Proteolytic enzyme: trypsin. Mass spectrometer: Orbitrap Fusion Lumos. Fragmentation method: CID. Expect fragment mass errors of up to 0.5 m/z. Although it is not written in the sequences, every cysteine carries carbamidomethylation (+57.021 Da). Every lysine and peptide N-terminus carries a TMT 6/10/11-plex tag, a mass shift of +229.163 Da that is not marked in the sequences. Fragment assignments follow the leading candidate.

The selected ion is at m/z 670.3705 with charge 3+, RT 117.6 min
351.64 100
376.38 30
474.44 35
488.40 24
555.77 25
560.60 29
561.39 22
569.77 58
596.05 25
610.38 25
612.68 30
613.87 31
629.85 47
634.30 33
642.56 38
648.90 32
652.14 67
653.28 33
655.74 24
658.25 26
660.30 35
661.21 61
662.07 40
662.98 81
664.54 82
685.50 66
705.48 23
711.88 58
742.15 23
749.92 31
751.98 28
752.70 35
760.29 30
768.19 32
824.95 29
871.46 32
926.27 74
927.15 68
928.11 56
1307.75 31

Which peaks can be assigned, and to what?
  664.54 p-H2O+++
  662.98 b(7)++
  685.50 y(5)
  711.88 y(11)++ or b(8)++
  569.77 b(6)++
  768.19 b(9)++
  871.46 y(6)
  1307.75 y(10)
  824.95 b(10)++
  488.40 b(5)++

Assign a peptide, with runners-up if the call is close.
KDTATYWPLNWR
Reliability: secure, 99%
Not ruled out: nothing close

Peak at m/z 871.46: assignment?
The ion at m/z 871.46 is y(6), corresponding to the last 6 residues (WPLNWR), charge 1+.

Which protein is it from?
Putative E3 ubiquitin-protein ligase UBR7 (UBR7, Q8N806), residues 299 to 310.

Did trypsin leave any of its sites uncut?
1 altogether: after K1.

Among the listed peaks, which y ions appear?
y5, y6 and y10.